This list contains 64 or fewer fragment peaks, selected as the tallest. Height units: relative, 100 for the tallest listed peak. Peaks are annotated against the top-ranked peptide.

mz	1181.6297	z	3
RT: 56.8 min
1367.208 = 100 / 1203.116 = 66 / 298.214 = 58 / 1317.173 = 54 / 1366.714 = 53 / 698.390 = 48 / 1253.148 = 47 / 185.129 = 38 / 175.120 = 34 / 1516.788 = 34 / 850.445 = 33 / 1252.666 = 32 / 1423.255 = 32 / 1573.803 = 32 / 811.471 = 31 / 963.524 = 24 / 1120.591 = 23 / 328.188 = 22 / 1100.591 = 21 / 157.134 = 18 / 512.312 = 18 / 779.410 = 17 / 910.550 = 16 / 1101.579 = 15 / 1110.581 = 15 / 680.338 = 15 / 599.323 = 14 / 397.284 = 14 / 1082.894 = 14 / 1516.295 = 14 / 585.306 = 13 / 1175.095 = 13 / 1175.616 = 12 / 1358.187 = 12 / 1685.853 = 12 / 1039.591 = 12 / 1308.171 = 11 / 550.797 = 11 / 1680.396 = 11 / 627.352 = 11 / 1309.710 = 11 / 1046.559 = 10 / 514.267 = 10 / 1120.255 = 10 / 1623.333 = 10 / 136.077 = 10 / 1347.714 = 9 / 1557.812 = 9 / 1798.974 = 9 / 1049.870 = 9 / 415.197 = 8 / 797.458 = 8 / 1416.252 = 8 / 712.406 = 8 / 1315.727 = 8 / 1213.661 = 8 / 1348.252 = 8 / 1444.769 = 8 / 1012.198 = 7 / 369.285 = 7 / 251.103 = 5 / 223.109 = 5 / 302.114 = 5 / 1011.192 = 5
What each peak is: 175.120 = y_1 +R, 680.338 = y_5, 779.410 = y_6 +V, 850.445 = y_7 +A, 963.524 = y_8 +L, 1100.591 = y_9 +H, 550.797 = y_9^2, 1213.661 = y_10 +L, 1557.812 = y_13 +NET, 1685.853 = y_14 +Q, 1798.974 = y_15 +L, 1203.116 = y_20^2, 1252.666 = y_21^2 +V, 1317.173 = y_22^2 +E, 1366.714 = y_23^2 +V, 1423.255 = y_24^2 +L, 1516.295 = y_25^2 +W, 1573.803 = y_26^2 +D, 1623.333 = y_27^2 +V, 1120.255 = y_28^3 +L, 185.129 = b_2 +AI, 298.214 = b_3 +L, 397.284 = b_4 +V, 512.312 = b_5 +D, 698.390 = b_6 +W, 811.471 = b_7 +L, 910.550 = b_8 +V, 1039.591 = b_9 +E, 1101.579 = y_18-NH3^2, 1308.171 = y_22-H2O^2, 1358.187 = y_23-NH3^2, 157.134 = a_2, 369.285 = a_4, 1175.616 = precursor-H2O^3, 302.114 = DW internal, 328.188 = LVD internal, 415.197 = DWL internal, 514.267 = LVDW internal, 136.077 = Imm-Y, 1120.591 = y_28^3 iso1, 1367.208 = y_23^2 iso1, 1516.788 = y_25^2 iso1
Peptide call: AILVDWLVEVGEEYKLQNETLHLAVNYIDR
Reliability: almost certain
Mods: none
Elemental formula: C162H252N40O49
Calculated monoisotopic mass: 3541.8457 Da
Precursor mass error: +6.1 ppm
Intensity explained: 80%
Protein's organism: Homo sapiens
Order taken from the database: A1-I2, G11-K15, N18-T20, N26-D29

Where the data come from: Sample from Homo sapiens. The sample was digested using trypsin. Acquired with HCD fragmentation.